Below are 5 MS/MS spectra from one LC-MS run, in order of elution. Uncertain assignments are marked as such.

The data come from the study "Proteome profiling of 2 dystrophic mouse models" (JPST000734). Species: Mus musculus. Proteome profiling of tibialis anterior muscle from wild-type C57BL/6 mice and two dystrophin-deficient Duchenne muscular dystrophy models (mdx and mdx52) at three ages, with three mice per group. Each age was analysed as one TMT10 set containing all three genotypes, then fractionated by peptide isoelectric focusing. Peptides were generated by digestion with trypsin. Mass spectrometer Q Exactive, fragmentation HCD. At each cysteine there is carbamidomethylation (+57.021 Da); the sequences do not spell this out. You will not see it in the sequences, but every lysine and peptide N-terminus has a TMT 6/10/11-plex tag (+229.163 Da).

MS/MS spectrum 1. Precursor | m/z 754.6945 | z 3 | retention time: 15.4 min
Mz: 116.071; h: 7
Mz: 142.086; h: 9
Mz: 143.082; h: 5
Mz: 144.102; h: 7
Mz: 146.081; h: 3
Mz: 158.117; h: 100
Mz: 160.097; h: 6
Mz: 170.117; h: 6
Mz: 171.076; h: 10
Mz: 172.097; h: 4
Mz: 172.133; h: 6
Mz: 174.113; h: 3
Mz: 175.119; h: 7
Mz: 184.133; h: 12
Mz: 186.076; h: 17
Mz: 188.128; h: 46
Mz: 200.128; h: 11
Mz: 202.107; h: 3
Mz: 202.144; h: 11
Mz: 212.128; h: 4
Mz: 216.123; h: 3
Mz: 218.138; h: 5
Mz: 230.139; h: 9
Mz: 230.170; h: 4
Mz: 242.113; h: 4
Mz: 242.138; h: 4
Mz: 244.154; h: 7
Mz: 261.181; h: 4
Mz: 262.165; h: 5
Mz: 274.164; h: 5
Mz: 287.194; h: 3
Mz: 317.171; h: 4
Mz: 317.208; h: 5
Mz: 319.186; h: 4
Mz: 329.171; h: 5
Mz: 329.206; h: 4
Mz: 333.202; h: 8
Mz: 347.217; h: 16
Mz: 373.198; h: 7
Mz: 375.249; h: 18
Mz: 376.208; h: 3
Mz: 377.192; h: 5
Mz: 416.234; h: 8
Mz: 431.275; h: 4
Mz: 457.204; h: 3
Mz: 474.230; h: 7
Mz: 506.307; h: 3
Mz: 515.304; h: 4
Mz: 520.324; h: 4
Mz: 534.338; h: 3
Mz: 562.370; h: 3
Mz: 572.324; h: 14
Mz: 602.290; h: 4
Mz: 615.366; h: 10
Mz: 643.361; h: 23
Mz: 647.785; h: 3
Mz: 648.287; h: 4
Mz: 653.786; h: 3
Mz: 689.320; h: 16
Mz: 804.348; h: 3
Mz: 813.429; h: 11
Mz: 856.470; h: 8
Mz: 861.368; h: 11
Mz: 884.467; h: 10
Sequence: not identified

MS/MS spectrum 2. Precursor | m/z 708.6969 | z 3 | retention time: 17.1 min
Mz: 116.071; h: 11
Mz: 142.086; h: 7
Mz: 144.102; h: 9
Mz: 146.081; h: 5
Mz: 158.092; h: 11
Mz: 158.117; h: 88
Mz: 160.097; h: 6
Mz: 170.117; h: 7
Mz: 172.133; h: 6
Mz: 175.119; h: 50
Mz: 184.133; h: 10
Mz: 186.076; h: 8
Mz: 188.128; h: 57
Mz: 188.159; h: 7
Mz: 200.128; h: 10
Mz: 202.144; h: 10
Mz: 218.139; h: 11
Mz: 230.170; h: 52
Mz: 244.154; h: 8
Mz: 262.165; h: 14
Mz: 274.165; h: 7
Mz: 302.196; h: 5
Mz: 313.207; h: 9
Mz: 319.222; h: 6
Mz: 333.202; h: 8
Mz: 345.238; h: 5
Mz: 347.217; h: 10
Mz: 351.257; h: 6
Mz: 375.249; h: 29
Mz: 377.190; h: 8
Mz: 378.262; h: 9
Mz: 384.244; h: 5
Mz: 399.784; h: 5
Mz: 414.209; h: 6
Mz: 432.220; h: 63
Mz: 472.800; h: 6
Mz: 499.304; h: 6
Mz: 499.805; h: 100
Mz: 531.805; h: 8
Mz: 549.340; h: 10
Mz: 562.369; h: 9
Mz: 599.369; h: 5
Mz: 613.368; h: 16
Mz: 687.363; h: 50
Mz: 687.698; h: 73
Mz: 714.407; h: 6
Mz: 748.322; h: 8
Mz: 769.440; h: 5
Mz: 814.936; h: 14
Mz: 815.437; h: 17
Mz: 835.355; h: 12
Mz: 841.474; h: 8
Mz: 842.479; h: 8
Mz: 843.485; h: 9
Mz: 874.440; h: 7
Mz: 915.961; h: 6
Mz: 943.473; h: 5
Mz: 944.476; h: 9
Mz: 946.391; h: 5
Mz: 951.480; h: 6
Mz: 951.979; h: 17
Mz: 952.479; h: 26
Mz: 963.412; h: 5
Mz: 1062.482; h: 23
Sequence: not identified

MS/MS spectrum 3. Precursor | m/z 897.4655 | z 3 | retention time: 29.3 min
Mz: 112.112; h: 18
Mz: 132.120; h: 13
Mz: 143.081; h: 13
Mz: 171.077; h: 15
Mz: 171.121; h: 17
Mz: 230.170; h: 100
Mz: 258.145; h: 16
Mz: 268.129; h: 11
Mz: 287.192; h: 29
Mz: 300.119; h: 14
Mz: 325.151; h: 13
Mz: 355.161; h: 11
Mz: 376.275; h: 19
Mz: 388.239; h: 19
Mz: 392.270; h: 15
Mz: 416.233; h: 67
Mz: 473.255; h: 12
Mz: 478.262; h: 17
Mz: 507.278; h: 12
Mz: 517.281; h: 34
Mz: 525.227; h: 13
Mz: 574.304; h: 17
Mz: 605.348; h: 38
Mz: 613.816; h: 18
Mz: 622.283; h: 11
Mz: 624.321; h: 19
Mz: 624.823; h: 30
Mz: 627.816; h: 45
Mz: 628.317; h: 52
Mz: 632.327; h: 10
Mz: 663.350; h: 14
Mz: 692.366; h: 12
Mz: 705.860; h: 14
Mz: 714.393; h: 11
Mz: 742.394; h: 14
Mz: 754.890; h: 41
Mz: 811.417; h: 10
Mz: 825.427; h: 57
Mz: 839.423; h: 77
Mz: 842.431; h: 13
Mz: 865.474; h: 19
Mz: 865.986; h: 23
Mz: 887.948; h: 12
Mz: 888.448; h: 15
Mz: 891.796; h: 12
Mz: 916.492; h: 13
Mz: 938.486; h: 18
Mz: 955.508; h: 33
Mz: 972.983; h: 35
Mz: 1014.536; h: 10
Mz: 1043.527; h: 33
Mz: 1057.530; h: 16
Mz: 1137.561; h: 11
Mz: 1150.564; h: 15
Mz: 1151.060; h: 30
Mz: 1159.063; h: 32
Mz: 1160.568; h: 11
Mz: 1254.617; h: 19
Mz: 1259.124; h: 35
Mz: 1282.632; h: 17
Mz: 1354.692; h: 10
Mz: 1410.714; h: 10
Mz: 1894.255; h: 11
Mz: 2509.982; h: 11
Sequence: GETGPAGRP[+15.9949]GEVGPP[+15.9949]GPP[+15.9949]GP[+15.9949]AGEK
Match probability: 70%
Other possibilities: other, probability 30%
Matched peaks:
y1: 376.28
y7: 916.49
y8++: 507.28
b1: 287.19
b2: 416.23
b3: 517.28
b4: 574.30
b6: 742.39
b8: 955.51
b8++: 478.26
b11: 1254.62
b11++: 627.82
b13: 1410.71
b13++: 705.86
b16++: 839.42
b17++: 887.95
b19++: 972.98
y11-NH3++: 632.33
b8-NH3: 938.49
a2: 388.24
a6: 714.39
internal-GPP[+15.9949]: 268.13
internal-P[+15.9949]GE: 300.12
internal-GPP[+15.9949]G: 325.15
internal-P[+15.9949]GP[+15.9949]A: 355.16
cleaved tag: 230.17
b11++ isotope: 628.32
b17++ isotope: 888.45

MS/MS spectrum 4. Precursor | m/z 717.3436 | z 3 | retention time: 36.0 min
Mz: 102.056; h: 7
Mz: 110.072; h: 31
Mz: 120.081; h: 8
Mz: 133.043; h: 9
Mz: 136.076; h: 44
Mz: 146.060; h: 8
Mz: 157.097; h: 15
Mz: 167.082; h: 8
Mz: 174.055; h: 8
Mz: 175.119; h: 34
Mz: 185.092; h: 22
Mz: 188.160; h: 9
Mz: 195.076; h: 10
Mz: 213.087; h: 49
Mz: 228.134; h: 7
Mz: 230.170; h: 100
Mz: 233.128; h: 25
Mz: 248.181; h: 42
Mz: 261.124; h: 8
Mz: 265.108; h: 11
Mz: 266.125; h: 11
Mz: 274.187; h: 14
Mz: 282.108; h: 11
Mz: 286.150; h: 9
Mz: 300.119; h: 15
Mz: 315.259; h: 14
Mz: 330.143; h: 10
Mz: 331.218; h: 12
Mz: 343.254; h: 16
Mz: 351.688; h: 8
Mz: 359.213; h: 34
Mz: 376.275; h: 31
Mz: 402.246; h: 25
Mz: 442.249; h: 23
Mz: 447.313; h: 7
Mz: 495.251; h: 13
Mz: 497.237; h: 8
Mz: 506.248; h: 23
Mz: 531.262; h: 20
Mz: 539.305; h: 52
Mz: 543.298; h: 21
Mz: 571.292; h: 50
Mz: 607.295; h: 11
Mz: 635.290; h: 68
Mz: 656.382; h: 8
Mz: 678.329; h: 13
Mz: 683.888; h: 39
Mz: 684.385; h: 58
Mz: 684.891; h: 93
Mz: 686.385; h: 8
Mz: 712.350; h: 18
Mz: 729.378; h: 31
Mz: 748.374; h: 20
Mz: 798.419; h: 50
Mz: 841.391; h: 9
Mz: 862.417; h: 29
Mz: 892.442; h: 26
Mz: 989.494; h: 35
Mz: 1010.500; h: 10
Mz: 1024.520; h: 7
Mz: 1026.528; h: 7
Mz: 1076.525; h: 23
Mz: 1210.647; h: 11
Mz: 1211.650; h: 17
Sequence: EM[+15.9949]ELNPDSPYW[+3.9949]HQVR
Match probability: 90%
Other possibilities: none
Matched peaks:
y1: 175.12
y2: 274.19
y3: 402.25
y4: 539.31
y5: 729.38
y6: 892.44
y7: 989.49
y7++: 495.25
y8: 1076.53
b1: 359.21
b2: 506.25
b3: 635.29
b4: 748.37
b5: 862.42
y5-NH3: 712.35
b2-CH4SO: 442.25
b3-CH4SO: 571.29
b5-CH4SO: 798.42
b7-CH4SO: 1010.50
a1: 331.22
a3: 607.30
internal-PDS-H2O: 282.11
internal-PDS: 300.12
Imm-E: 102.06
Imm-H: 110.07
Imm-Y: 136.08
cleaved tag: 230.17

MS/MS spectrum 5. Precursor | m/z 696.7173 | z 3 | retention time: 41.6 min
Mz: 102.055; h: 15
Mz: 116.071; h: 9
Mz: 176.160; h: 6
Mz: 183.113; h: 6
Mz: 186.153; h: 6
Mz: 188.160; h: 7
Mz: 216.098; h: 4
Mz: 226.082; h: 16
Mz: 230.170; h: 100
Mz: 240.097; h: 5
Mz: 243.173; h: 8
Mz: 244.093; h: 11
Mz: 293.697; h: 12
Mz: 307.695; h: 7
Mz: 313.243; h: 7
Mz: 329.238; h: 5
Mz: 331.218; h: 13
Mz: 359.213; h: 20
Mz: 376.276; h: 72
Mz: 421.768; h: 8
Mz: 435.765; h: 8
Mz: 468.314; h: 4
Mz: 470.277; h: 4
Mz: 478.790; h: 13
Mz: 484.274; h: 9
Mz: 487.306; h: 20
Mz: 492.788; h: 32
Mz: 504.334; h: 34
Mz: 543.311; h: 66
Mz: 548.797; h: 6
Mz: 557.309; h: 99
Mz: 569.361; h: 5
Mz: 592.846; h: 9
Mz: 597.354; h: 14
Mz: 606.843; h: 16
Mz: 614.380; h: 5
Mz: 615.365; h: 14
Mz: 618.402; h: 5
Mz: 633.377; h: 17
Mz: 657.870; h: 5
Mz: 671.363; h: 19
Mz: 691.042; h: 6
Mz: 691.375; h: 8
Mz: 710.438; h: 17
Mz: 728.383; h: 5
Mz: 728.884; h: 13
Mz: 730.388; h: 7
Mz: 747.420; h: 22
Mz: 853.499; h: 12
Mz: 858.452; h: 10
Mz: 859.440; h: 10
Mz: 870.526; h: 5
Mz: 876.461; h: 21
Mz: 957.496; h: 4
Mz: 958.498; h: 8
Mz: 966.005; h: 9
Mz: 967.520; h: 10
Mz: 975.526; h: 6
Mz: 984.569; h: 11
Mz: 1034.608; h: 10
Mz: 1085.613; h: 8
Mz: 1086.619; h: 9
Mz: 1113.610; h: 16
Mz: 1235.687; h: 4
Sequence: VRELE[+14.0157]NEVENEQK
Match probability: 90%
Other possibilities: none
Matched peaks:
y1: 376.28
y2: 504.33
y3: 633.38
y4: 747.42
y5: 876.46
y6: 975.53
b1: 329.24
b2++: 243.17
b3: 614.38
b3++: 307.70
b5: 870.53
b5++: 435.77
b6: 984.57
b6++: 492.79
b7: 1113.61
b7++: 557.31
b8++: 606.84
b9++: 671.36
b10++: 728.38
y2-NH3: 487.31
y3-H2O: 615.37
y4-NH3: 730.39
y5-H2O: 858.45
y5-NH3: 859.44
y6-NH3: 958.50
y10-H2O++: 728.88
b2-NH3: 468.31
b3-NH3: 597.35
b4-NH3: 710.44
b5-NH3: 853.50
b6-NH3++: 484.27
b7-NH3++: 548.80
a7: 1085.61
precursor-NH3+++: 691.04
internal-NE-CO: 216.10
internal-NE-H2O: 226.08
internal-NE: 244.09
Imm-E: 102.06
cleaved tag: 230.17
precursor-NH3+++ isotope: 691.38
a7 isotope: 1086.62